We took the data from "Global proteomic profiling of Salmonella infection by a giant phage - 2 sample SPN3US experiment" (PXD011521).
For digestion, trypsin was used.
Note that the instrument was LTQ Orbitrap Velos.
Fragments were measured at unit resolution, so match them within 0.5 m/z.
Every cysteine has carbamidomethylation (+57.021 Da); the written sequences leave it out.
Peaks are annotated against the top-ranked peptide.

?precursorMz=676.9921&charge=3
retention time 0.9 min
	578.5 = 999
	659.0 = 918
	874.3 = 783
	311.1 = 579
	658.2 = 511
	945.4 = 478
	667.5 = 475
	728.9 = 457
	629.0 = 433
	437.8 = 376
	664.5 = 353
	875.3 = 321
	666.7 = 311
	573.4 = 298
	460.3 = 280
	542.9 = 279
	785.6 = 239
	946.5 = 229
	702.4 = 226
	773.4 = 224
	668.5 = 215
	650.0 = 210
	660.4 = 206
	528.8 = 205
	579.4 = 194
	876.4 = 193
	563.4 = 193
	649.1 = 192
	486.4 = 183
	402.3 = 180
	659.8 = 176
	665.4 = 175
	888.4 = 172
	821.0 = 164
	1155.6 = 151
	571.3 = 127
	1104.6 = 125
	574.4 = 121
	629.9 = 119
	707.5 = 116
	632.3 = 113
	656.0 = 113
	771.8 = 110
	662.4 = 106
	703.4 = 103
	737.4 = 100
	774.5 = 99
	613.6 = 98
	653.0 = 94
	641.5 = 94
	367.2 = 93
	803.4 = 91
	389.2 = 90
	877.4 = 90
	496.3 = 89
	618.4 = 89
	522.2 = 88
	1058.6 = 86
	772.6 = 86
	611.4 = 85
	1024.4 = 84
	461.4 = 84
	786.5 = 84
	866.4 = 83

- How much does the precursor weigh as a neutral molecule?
  Neutral mass: 2027.954 Da; formula: (m/z − 1.00728) × 3.

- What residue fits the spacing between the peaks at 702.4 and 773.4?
  With a residue mass of 71.0, alanine (A) matches the gap of 71.0.

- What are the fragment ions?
  389.2: y3 +LTR; 460.3: y4 +A; 573.4: y5 +I; 702.4: y6 +E; 773.4: y7 +A; 888.4: y8 +D; 945.4: y9 +G; 1058.6: y10 +L; 1155.6: y11 +P; 578.5: y11^2; 522.2: b5; 402.3: b8^2 +SHG; 874.3: b9 +A; 437.8: b9^2; 542.9: b11^2 +PL; 571.3: b12^2 +G; 629.0: b13^2 +D; 664.5: b14^2 +A; 728.9: b15^2 +E; 785.6: b16^2 +I; 821.0: b17^2 +A; 486.4: b10^2 or b15^3; 461.4: y4 isotope; 574.4: y5 isotope; 703.4: y6 isotope; 774.5: y7 isotope; 875.3: b9 isotope; 946.5: y9 isotope

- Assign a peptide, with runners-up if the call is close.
  1) [Gln->pyro-Glu]-QGTHDSHGAPLGDAEIALTR - 99%

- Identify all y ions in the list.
  y3, y4, y5, y6, y7, y8, y9, y10 and y11.

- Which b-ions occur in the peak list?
  b5, b8, b9, b11, b12, b13, b14, b15, b16 and b17.

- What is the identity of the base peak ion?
  The m/z 578.5 peak is y11^2, meaning the last 11 residues (PLGDAEIALTR), charge 2+.

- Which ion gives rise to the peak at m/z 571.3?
  The ion b12^2 gives the peak at m/z 571.3; it corresponds to the first 12 residues (QGTHDSHGAPLG), charge 2+.